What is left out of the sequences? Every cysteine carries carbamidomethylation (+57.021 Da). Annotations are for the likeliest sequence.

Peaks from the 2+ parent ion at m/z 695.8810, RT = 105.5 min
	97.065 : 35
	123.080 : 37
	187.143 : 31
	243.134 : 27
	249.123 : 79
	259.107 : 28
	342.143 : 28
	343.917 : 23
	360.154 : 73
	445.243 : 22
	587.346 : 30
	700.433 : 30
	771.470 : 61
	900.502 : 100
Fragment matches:
587.346: y6+
700.433: y7+
771.470: y8+
900.502: y9+
259.107: b2-H2O+
360.154: b3-H2O+
249.123: a2+
243.134: internal-IE
Best hit: EFTIEAIQAGIAK
Match confidence: 90%
Mods: none
Formula: C63H103N15O20
Theoretical neutral mass: 1389.7504 Da
Precursor mass error: -2.1 ppm
Explained intensity: 71%
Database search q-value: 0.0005
Organism: Chlamydomonas reinhardtii
Measured neutral mass: 1389.747 Da

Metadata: Species: Chlamydomonas reinhardtii. Soluble mating secretome separated by SDS-PAGE, gel slices in-gel digested with trypsin; nanoUPLC C18 reversed-phase, 3-35% acetonitrile gradient, Orbitrap Fusion DDA; Mascot search. Sample conditions: material: soluble secretome of mating gametes; extract: SDS-PAGE gel slice, tryptic digest. Proteolytic enzyme: trypsin. These spectra were measured on Orbitrap Fusion.